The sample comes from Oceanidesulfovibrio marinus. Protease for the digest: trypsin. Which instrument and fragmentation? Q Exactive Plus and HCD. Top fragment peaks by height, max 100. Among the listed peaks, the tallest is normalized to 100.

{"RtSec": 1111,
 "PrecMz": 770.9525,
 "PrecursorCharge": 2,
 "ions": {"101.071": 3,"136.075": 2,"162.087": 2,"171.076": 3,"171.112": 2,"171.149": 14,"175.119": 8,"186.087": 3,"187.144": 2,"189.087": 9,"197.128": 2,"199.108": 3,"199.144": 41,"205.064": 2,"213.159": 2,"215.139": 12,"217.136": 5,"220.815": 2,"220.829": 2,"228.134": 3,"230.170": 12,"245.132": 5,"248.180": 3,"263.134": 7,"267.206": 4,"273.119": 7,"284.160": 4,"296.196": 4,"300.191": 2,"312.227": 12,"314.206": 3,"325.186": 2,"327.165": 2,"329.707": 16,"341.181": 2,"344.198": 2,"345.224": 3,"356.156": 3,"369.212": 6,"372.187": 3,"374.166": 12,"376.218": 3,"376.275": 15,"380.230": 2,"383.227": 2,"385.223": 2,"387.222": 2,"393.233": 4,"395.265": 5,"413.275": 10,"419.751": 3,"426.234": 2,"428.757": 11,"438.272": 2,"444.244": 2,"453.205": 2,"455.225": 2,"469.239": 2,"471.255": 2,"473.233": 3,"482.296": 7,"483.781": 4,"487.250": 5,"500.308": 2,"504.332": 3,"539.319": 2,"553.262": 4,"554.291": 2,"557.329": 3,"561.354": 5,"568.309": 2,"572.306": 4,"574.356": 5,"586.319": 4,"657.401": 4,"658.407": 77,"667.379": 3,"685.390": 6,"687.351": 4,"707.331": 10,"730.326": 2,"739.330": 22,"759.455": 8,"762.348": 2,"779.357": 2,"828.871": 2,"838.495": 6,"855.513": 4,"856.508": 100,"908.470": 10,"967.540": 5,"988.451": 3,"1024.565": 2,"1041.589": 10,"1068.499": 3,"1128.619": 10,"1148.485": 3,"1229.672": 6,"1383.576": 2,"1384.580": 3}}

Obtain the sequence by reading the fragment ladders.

Precursor m/z 770.9525, charge 2+, neutral mass 1539.890 Da.

y series, reading in from the C-terminus, initial value water plus a proton (19.018):
y1 376.275: +357.257 = K(+229.16)
y2 504.332: +128.057 = Q
y3 561.354: +57.022 = G
y4 658.407: +97.053 = P
y5 759.455: +101.048 = T
y6 856.508: +97.053 = P
y8 1041.589: +185.081 = a gap that fits A + N, or G + Q (order open)
y9 1128.619: +87.030 = S
y10 1229.672: +101.053 = T
Final y -> MH+: 311.23 = a stretch of undetermined residues

b series, read from the N-terminus, beginning at a proton (1.007):
b2 199.144: +198.137 = perhaps V + V
b3 312.227: +113.083 = L/I
b4 413.275: +101.048 = T
b5 500.308: +87.033 = S
b6 557.329: +57.021 = G
b7 685.390: +128.061 = Q

So far the sequence reads [198.137 Da]LTSGQPTPGQK[TMT6plex], with masses in place of the unread parts. Leu and Ile weigh the same, so both are written L.

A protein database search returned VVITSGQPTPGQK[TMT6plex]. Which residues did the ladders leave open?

198.137 = VV (calculated 198.137)
Total: 1539.882 Da calculated, 1539.890 Da from the precursor.

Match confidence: 99%
Explained peaks:
- 101.071: imm(Q)
- 171.076: internal-TS-H2O
- 171.112: internal-PT-CO
- 171.149: a2
- 186.087: internal-GQ
- 187.144: internal-IT-CO
- 189.087: internal-TS
- 197.128: internal-IT-H2O
- 199.108: internal-PT
- 199.144: b2
- 213.159: internal-VI
- 215.139: internal-IT
- 230.170: tag ion
- 273.119: internal-SGQ
- 296.196: internal-VIT-H2O
- 312.227: b3
- 314.206: internal-VIT
- 327.165: internal-QPT
- 374.166: internal-TSGQ
- 376.275: y1
- 395.265: b4-H2O
- 413.275: b4
- 419.751: y6-H2O++
- 428.757: y6++
- 482.296: b5-H2O
- 483.781: y7-H2O++
- 500.308: b5
- 504.332: y2
- 539.319: b6-H2O
- 557.329: b6
- 561.354: y3
- 658.407: y4
- 667.379: b7-H2O
- 685.390: b7
- 759.455: y5
- 838.495: y6-H2O
- 856.508: y6
- 967.540: y7-NH3
- 1024.565: y8-NH3
- 1041.589: y8
- 1128.619: y9
- 1229.672: y10